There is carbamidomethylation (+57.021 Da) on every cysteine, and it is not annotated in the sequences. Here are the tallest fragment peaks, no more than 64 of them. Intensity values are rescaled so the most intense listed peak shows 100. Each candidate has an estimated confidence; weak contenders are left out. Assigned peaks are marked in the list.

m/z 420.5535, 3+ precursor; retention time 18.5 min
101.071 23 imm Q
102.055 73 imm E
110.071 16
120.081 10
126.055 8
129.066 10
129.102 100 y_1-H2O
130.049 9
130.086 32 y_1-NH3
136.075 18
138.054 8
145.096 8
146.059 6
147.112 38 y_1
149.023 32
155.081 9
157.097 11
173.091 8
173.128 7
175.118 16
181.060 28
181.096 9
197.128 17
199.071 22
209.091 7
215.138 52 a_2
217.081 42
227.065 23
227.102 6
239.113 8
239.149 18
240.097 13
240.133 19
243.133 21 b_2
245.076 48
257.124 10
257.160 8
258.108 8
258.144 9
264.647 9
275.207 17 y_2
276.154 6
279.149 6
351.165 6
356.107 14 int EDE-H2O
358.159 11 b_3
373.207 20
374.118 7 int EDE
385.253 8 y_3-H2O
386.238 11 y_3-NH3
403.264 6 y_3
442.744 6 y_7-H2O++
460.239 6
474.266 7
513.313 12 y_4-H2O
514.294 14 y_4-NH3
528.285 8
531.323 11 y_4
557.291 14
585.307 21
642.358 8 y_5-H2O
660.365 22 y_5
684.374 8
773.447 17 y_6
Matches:
1) LEDELEQQKK (prob. 99%)
Elemental formula: C53H90N14O21
Monoisotopic mass: 1258.6405 Da
Bond coverage: 8 of 9
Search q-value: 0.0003
Precursor neutral mass: 1258.639 Da

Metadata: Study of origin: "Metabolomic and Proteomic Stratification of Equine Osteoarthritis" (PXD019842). The biological source of the sample is Equus caballus. Experimental condition: material: synovial fluid; extract: ProteoMiner depleted. Protease used: trypsin. Acquisition instrument: Q Exactive.